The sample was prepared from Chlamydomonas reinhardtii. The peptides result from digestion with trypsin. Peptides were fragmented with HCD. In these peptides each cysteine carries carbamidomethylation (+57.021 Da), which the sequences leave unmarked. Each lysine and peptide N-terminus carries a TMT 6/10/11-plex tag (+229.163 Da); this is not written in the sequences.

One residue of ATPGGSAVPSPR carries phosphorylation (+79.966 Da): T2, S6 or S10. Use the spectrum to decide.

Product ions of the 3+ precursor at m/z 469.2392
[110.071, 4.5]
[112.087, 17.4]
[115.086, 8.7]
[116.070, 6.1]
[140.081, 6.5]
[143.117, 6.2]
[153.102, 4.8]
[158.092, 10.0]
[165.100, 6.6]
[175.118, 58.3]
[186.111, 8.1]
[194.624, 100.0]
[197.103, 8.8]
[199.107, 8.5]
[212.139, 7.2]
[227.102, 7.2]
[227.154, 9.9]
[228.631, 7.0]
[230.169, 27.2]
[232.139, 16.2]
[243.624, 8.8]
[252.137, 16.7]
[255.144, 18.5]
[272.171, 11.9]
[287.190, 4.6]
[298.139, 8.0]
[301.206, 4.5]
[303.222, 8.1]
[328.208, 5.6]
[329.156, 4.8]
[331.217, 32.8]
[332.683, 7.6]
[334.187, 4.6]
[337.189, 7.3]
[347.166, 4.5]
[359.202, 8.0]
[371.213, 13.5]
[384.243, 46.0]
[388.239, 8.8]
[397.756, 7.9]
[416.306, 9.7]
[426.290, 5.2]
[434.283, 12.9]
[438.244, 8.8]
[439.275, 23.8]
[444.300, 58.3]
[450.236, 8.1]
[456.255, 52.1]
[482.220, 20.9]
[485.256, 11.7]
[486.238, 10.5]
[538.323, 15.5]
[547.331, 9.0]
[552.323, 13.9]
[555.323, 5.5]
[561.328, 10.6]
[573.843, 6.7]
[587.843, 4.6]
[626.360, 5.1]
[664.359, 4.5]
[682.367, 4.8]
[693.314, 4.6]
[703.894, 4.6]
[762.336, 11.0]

Position of the modification: T2. Written out: AT(+79.97)PGGSAVPSPR. What is seen for b2 at 482.220 and b5 at 693.314 fits T2 and does not fit S6. A modification at T2 accounts for y3 at 359.202, y4 at 456.255 and b2 at 482.220, whereas one at S10 does not.

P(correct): 0.99
Fragment annotation: imm(R-NH3) at 112.09 | y1-NH3 at 158.09 | y1 at 175.12 | y4++ at 228.63 | cleaved tag at 230.17 | y2-NH3 at 255.14 | y2 at 272.17 | b1 at 301.21 | y3 at 359.20 | b2-H3PO4 at 384.24 | y4-H2O at 438.24 | y4 at 456.26 | b2 at 482.22 | y5 at 555.32 | y6 at 626.36 | b6-H3PO4 at 682.37 | b5 at 693.31 | b6-H2O at 762.34